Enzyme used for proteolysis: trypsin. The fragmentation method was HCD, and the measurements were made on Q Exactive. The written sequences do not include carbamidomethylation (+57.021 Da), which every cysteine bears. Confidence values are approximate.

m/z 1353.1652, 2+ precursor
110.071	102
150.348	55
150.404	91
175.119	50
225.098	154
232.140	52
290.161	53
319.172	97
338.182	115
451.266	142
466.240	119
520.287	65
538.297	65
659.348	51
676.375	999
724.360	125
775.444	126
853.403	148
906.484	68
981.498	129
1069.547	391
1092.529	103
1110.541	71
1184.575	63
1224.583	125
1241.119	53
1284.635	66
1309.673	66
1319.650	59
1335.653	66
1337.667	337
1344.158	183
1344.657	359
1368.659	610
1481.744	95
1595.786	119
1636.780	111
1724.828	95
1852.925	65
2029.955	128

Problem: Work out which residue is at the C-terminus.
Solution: Arginine, R.

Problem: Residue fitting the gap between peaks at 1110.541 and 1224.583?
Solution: Observed difference: 114.042. Matching residue: asparagine (N). Residue mass: 114.043.

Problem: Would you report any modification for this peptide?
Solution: None.

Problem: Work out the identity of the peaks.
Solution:
m/z 175.119: y(1)
m/z 232.140: y(2)
m/z 319.172: y(3)
m/z 466.240: y(4)
m/z 676.375: y(6)
m/z 775.444: y(7)
m/z 906.484: y(8)
m/z 1069.547: y(9)
m/z 1184.575: y(10)
m/z 1368.659: y(12)
m/z 1481.744: y(13)
m/z 1595.786: y(14)
m/z 1724.828: y(15)
m/z 1852.925: y(16)
m/z 1241.119: y(22)^2+
m/z 1284.635: y(23)^2+
m/z 225.098: b(2)
m/z 338.182: b(3)
m/z 451.266: b(4)
m/z 538.297: b(5)
m/z 724.360: b(7)
m/z 853.403: b(8)
m/z 981.498: b(9)
m/z 1110.541: b(10)
m/z 1224.583: b(11)
m/z 1337.667: b(12)
m/z 1636.780: b(15)
m/z 2029.955: b(18)
m/z 659.348: y(6)-17
m/z 520.287: b(5)-18
m/z 1092.529: b(10)-18
m/z 1319.650: b(12)-18
m/z 1309.673: a(12)
m/z 1344.158: prec-18^2+
m/z 1344.657: prec-17^2+
m/z 110.071: immonium H

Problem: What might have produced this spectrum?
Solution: HSLLSGEEKENLPSDYMVPIFSGR
Confidence in the match: very high, 99%
Runners-up: none close